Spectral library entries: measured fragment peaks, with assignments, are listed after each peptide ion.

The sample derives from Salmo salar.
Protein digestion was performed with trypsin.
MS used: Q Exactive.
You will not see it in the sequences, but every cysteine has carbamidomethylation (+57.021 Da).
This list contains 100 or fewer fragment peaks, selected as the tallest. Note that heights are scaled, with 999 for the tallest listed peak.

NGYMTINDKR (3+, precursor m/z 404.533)
159.077:286
175.119:336 = y1+
187.144:375
193.097:163
205.101:101
210.025:260
219.113:123
231.076:389
259.071:113
273.087:205
290.113:102
301.082:131
303.214:999 = y2+
323.188:118 = y5++
335.136:60 = b3+
343.161:45 = internal IND
347.195:84
373.711:241 = y6++
383.240:67
395.168:41
418.241:149 = y3+
439.733:100
469.261:42
508.197:57
512.283:40
515.257:157 = y4-NH3+
532.285:587 = y4+
541.273:138
595.284:61
625.367:76
628.344:59 = y5-NH3+
640.343:55
645.369:329 = y5+
694.358:53
712.367:44
728.399:23 = y6-H2O+
729.395:67 = y6-NH3+
746.417:418 = y6+
756.403:53
814.389:40
840.457:126
854.396:24
877.458:107 = y7+
887.439:17
888.443:22
P(correct): 99%

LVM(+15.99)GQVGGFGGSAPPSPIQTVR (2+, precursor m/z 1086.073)
175.119:46 = y1+
205.064:42 = internal M(+15.99)G
210.025:45
222.091:35
237.061:35
269.125:38
316.100:24
333.123:161 = internal M(+15.99)GQ
342.187:25 = b3-H2O+
360.195:93 = b3+
375.235:25 = y3+
432.191:101 = internal VM(+15.99)GQ
503.293:33 = y4+
545.278:84 = b5+
677.830:42
713.432:166 = y6+
726.854:27
897.511:51 = y8+
917.468:35
977.546:84 = y9-NH3+
994.569:999 = y9+
1021.644:363
1044.649:104
1065.604:125 = y10+
1209.652:99 = y12+
1266.679:269 = y13+
1413.760:102 = y14+
1463.121:30
1470.779:99 = y15+
1527.790:441 = y16+
1626.870:186 = y17+
1667.806:82
P(correct): 90%